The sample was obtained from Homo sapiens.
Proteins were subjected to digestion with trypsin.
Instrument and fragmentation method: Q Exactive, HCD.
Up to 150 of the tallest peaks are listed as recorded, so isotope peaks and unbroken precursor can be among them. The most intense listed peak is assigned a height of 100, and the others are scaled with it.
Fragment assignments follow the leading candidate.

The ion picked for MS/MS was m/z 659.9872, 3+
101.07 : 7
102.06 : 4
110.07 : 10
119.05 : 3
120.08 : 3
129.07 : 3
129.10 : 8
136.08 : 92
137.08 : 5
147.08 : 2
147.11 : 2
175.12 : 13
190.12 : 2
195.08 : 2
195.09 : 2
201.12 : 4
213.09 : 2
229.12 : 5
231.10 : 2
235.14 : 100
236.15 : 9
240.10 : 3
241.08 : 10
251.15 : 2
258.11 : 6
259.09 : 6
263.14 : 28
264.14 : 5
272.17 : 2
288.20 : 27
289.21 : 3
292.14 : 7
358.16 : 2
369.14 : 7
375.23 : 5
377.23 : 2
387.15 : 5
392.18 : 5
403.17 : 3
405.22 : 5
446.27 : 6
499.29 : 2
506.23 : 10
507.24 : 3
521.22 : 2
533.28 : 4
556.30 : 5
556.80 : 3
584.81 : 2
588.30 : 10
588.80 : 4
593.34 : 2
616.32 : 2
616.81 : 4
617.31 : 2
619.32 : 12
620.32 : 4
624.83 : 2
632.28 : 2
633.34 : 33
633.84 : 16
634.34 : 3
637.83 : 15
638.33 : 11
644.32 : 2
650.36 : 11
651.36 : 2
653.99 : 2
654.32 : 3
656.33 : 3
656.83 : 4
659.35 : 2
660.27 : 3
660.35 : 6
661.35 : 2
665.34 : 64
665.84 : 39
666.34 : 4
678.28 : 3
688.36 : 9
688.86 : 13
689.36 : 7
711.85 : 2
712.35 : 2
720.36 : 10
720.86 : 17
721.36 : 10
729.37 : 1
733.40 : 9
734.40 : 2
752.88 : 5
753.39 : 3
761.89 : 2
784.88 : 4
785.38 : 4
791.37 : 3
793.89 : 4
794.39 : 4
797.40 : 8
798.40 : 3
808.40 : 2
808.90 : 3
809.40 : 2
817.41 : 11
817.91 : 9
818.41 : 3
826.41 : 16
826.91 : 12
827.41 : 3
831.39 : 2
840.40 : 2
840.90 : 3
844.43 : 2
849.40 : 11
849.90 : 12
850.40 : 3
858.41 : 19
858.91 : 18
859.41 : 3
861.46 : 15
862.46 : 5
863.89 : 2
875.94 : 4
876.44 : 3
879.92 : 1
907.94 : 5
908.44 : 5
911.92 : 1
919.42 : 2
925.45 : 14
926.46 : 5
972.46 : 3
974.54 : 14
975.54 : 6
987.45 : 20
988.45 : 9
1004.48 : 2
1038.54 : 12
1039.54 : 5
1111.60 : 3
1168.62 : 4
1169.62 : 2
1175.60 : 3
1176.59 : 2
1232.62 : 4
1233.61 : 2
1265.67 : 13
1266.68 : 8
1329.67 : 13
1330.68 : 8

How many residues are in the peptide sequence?
A total of 17 residues.

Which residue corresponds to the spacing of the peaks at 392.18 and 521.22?
The residue mass of glutamate (E) is 129.04, which matches the gap of 129.04.

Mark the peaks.
y(1) +R at 175.12, y(2) +I at 288.20, y(3) +S at 375.23, y(4) +A at 446.27, y(5) +F at 593.34, y(6) +G at 650.36, y(7) +M(+15.99) at 797.40, y(8) +Q at 925.45, y(9) +L at 1038.54, y(10) +H at 1175.60, y(10)++ at 588.30, y(11) +G at 1232.62, y(11)++ at 616.81, y(12) +P at 1329.67, y(12)++ at 665.34, y(13)++ +Q at 729.37, y(14)++ +E at 793.89, y(15)++ +E at 858.41, y(16)++ +V at 907.94, b(2) +YV at 263.14, b(3) +E at 392.18, b(4) +E at 521.22, y(6)-NH3 at 633.34, y(7)-CH4SO at 733.40, y(8)-CH4SO at 861.46, y(9)-CH4SO at 974.54, y(10)-CH4SO at 1111.60, y(10)-CH4SO++ at 556.30, y(11)-CH4SO at 1168.62, y(11)-CH4SO++ at 584.81, y(12)-CH4SO at 1265.67, y(12)-H2O++ at 656.33, y(12)-NH3++ at 656.83, y(13)-H2O++ at 720.36, y(13)-NH3++ at 720.86, y(14)-CH4SO++ at 761.89, y(14)-H2O++ at 784.88, y(15)-CH4SO++ at 826.41, y(15)-H2O++ at 849.40, y(16)-CH4SO++ at 875.94, a(2) at 235.14, precursor-H2O+++ at 653.99, int GH at 195.09, int SI at 201.12, int VE at 229.12, int EE-CO at 231.10, int EQ-H2O at 240.10, int EE-H2O at 241.08, int HL at 251.15, int EQ at 258.11, int EE at 259.09, int PGH at 292.14, int VEE at 358.16, int EEQ-H2O at 369.14, int EEQ at 387.15, int PGHL at 405.22, int PGHLQ at 533.28, immonium Q at 101.07, immonium E at 102.06, immonium H at 110.07, immonium F at 120.08, immonium Y at 136.08, immonium Y isotope at 137.08, a(2) isotope at 236.15, b(2) isotope at 264.14, y(2) isotope at 289.21, y(10)-CH4SO++ isotope at 556.80, y(10)++ isotope at 588.80, y(11)++ isotope at 617.31, y(6)-NH3 isotope at 634.34, y(6) isotope at 651.36, precursor-H2O+++ isotope at 654.32, y(12)++ isotope at 665.84, y(12)++ 2nd isotope at 666.34, y(13)-NH3++ isotope at 721.36, y(7)-CH4SO isotope at 734.40, y(14)-H2O++ isotope at 785.38, y(14)++ isotope at 794.39, y(7) isotope at 798.40, y(15)-CH4SO++ isotope at 826.91, y(15)-CH4SO++ 2nd isotope at 827.41, y(15)-H2O++ isotope at 849.90, y(15)-H2O++ 2nd isotope at 850.40, y(15)++ isotope at 858.91, y(15)++ 2nd isotope at 859.41, y(8)-CH4SO isotope at 862.46, y(16)-CH4SO++ isotope at 876.44, y(16)++ isotope at 908.44, y(8) isotope at 926.46, y(9)-CH4SO isotope at 975.54, y(9) isotope at 1039.54, y(11)-CH4SO isotope at 1169.62, y(10) isotope at 1176.59, y(11) isotope at 1233.61, y(12)-CH4SO isotope at 1266.68, y(12) isotope at 1330.68

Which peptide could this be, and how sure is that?
1. YVEEQPGHLQM(+15.99)GFASIR, probability 0.99

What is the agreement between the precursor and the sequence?
The calculated m/z comes out at 659.9878, for an error of -0.8 ppm.

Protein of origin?
MICOS complex subunit MIC27 (APOOL, Q6UXV4), residues 53 to 69.